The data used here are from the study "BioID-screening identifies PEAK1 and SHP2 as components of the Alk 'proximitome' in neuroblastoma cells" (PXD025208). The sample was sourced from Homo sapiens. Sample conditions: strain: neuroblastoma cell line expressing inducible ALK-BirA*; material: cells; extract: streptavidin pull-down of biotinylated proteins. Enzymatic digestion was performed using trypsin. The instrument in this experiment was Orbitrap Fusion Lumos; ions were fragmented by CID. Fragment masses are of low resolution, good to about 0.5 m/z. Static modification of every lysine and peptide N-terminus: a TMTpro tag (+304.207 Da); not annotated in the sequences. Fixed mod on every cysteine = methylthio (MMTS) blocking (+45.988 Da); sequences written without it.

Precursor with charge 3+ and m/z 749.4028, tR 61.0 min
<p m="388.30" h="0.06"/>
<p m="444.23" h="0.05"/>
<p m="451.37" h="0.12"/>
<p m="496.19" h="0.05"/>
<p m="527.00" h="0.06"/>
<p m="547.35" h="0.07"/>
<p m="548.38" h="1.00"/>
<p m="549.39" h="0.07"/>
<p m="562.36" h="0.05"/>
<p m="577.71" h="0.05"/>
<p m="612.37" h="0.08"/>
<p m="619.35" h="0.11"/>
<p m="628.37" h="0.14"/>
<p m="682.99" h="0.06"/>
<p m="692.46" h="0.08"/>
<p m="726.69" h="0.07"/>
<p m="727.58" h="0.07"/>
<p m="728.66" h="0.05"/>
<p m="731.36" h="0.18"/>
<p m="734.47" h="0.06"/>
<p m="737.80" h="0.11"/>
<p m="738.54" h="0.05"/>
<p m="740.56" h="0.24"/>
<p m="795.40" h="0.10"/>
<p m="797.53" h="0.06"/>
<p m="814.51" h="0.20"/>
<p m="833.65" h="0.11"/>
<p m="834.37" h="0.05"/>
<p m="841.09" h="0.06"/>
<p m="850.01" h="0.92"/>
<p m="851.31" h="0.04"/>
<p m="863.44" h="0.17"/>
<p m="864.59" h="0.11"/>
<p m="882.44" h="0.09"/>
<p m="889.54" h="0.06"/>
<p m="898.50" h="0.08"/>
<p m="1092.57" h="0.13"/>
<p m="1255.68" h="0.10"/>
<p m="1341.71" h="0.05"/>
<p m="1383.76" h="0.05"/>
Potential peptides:
1. TEIM[+15.9949]SPLYQDEAPK [99%]
PTMs: oxidation on M4
Error: +3.0 ppm
Backbone bonds with an ion: 8 of 13
Organism: Homo sapiens
Measured neutral mass: 2245.187 Da
Order not shown by the fragments: T1-M4, P6-L7, D10-E11
Labelled peaks:
<p m="388.30" h="0.06"/> ?
<p m="444.23" h="0.05"/> ?
<p m="451.37" h="0.12"/> y1
<p m="496.19" h="0.05"/> y6²⁺
<p m="527.00" h="0.06"/> ?
<p m="547.35" h="0.07"/> ?
<p m="548.38" h="1.00"/> y2
<p m="549.39" h="0.07"/> y2 iso1
<p m="562.36" h="0.05"/> ?
<p m="577.71" h="0.05"/> y7²⁺
<p m="612.37" h="0.08"/> ?
<p m="619.35" h="0.11"/> y3
<p m="628.37" h="0.14"/> b8²⁺
<p m="682.99" h="0.06"/> y9²⁺
<p m="692.46" h="0.08"/> b9²⁺
<p m="726.69" h="0.07"/> ?
<p m="727.58" h="0.07"/> ?
<p m="728.66" h="0.05"/> ?
<p m="731.36" h="0.18"/> y4-NH3
<p m="734.47" h="0.06"/> ?
<p m="737.80" h="0.11"/> ?
<p m="738.54" h="0.05"/> ?
<p m="740.56" h="0.24"/> ?
<p m="795.40" h="0.10"/> b4
<p m="797.53" h="0.06"/> ?
<p m="814.51" h="0.20"/> b11²⁺
<p m="833.65" h="0.11"/> ?
<p m="834.37" h="0.05"/> ?
<p m="841.09" h="0.06"/> b12-H2O²⁺
<p m="850.01" h="0.92"/> b12²⁺
<p m="851.31" h="0.04"/> ?
<p m="863.44" h="0.17"/> y5
<p m="864.59" h="0.11"/> y5 iso1
<p m="882.44" h="0.09"/> b5
<p m="889.54" h="0.06"/> b13-H2O²⁺
<p m="898.50" h="0.08"/> b13²⁺
<p m="1092.57" h="0.13"/> b7
<p m="1255.68" h="0.10"/> b8
<p m="1341.71" h="0.05"/> ?
<p m="1383.76" h="0.05"/> b9